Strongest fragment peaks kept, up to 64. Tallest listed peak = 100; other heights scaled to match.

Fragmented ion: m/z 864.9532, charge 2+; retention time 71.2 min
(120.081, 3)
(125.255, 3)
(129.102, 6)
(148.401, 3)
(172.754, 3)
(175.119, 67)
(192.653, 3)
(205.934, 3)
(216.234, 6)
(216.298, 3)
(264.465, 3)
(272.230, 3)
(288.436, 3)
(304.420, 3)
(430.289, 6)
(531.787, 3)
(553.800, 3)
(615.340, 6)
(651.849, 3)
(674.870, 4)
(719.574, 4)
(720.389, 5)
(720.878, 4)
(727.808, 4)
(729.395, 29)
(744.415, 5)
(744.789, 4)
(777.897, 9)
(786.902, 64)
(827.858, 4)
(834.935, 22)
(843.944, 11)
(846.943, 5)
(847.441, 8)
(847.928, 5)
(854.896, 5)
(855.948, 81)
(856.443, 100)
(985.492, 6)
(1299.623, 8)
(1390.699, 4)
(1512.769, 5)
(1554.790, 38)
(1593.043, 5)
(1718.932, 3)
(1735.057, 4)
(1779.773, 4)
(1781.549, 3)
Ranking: {"GVDVELRSEQGEVRR": "high"}
Modifications: none
Backbone bonds with an ion: 6 of 14
Fragment ions:
* 129.102 = a2
* 175.119 = y1
* 430.289 = y3
* 615.340 = y10²⁺
* 720.389 = y12-H2O²⁺
* 720.878 = y12-NH3²⁺
* 729.395 = y12²⁺
* 744.415 = y6
* 777.897 = b14²⁺
* 786.902 = y13²⁺
* 855.948 = precursor-H2O²⁺
* 856.443 = precursor-H2O²⁺+i
* 985.492 = b9
* 1299.623 = b12
* 1554.790 = b14

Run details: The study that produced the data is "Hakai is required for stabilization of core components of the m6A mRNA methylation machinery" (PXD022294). Source organism: Drosophila melanogaster. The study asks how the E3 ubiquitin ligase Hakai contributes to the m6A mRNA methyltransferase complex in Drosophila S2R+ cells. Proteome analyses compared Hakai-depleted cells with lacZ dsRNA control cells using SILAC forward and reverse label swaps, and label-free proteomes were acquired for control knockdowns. Recorded for this sample: strain: S2R+; material: cells; genotype: control knockdown (lacZ dsRNA). Peptides were produced with trypsin as the protease. Fragmentation: HCD; instrument: Q Exactive Plus.